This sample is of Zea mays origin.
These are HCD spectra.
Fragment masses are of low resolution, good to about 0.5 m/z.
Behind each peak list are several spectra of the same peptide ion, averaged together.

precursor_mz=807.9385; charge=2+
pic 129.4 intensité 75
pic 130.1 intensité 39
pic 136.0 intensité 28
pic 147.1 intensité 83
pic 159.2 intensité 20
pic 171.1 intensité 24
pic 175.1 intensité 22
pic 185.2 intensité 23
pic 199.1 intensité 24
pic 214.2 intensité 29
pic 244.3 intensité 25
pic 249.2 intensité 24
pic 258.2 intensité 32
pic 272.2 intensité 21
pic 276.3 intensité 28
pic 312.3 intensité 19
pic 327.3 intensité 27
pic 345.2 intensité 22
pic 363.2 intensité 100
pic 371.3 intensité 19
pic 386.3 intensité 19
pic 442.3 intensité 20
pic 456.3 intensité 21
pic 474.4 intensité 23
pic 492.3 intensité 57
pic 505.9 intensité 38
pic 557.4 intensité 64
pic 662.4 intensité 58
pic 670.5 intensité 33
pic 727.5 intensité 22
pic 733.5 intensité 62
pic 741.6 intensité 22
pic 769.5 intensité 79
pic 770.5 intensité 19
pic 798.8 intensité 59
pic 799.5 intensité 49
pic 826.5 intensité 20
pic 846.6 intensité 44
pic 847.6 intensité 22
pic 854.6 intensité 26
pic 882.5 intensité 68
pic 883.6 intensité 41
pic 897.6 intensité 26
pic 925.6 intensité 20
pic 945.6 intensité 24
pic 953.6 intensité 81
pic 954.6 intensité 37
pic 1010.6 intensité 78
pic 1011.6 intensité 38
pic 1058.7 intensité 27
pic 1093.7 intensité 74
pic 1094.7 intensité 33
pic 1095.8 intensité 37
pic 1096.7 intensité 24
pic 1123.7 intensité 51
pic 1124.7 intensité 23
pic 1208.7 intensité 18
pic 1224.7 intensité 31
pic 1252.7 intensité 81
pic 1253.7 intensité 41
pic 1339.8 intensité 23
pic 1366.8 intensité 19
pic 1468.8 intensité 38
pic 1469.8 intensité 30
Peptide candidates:
1. LGRDDLVLAGLESEK, confident
Modified residues: none | Monoisotopic mass: 1613.8625 Da | Explained intensity: 66% | Backbone bonds with an ion: 13 of 14
Annotation: [(363.2, "y_3"), (147.1, "y_1"), (953.6, "b_9"), (1252.7, "b_12"), (769.5, "b_7"), (1010.6, "b_10"), (882.5, "b_8"), (557.4, "b_5"), (733.5, "y_7"), (798.8, "parent-H2O++"), (662.4, "y_6"), (492.3, "y_4"), (1123.7, "b_11"), (846.6, "y_8"), (1253.7, "b_12 13C"), (883.6, "b_8 13C"), (1468.8, "b_14"), (1011.6, "b_10 13C"), (505.9, "b_10++"), (954.6, "b_9 13C"), (670.5, "b_6"), (1469.8, "b_14 13C"), (276.3, "y_2"), (1058.7, "y_10"), (327.3, "b_3"), (854.6, "a_8"), (171.1, "b_2"), (945.6, "y_9"), (474.4, "y_4-H2O"), (1124.7, "b_11 13C"), (1339.8, "b_13"), (847.6, "y_8 13C"), (345.2, "y_3-H2O"), (925.6, "a_9"), (442.3, "b_4"), (770.5, "b_7 13C")]